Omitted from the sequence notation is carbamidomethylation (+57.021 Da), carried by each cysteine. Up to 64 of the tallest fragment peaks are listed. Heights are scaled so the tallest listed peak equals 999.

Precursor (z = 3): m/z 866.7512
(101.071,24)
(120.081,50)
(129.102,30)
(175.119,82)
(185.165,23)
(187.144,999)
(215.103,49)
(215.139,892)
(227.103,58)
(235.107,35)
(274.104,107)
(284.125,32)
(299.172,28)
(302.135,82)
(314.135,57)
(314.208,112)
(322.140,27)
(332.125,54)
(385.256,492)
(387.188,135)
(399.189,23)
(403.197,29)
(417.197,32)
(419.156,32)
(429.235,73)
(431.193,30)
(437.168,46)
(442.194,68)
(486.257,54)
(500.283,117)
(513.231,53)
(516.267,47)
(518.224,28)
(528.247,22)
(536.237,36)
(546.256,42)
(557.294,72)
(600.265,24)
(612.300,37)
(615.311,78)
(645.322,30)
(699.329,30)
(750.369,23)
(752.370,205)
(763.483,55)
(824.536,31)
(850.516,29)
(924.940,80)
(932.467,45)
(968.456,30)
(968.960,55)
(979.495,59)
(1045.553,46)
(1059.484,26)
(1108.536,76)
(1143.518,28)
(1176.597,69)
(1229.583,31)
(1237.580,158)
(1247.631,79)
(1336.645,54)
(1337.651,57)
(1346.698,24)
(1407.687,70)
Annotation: a2 187.144; b2 215.139; y3 385.256; y6 752.370; y10 1237.580; y4 500.283; b3 314.208; VDS internal 302.135; y1 175.119; y16++ 924.940; y5 615.311; y9 1108.536; b4 429.235; y12 1407.687; PESQ internal 442.194; y8 979.495; PE internal 227.103; y11 isotope 1337.651; SPE internal 314.135; y17++ isotope 968.960; y11 1336.645; PESQA internal 513.231; immonium F 120.081; VD internal 215.103; b5 516.267; DSFS internal 437.168; y9-NH3++ 546.256; PESQAV internal 612.300; SF internal 235.107; VDS-H2O internal 284.125; b6-H2O 645.322; y17++ 968.456; QAV internal 299.172; SFS internal 322.140; immonium Q 101.071; b7 750.369
Candidate: TLVDSFSPESQAVEENIHDDPIR
Confidence: 0.99
Alternative assignments: none
Modified residues: none
Formula: C111H172N30O42
Bond coverage: 16 of 22
From protein: T-cell receptor-associated transmembrane adapter 1 (TRAT1, Q6PIZ9)
Protein positions: 151-173
Species: Homo sapiens
Order taken from the database: T1-L2, P8-Q11, N16-I17, P21-I22

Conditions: Organism: Homo sapiens. Experimental condition: clinical group: histologically normal; time: adult; material: CD4+ T cells; extract: basic reversed-phase peptide fractionation; method: basic reversed-phase fractionation, LTQ Orbitrap Velos; fraction: 18. Acquired with HCD fragmentation.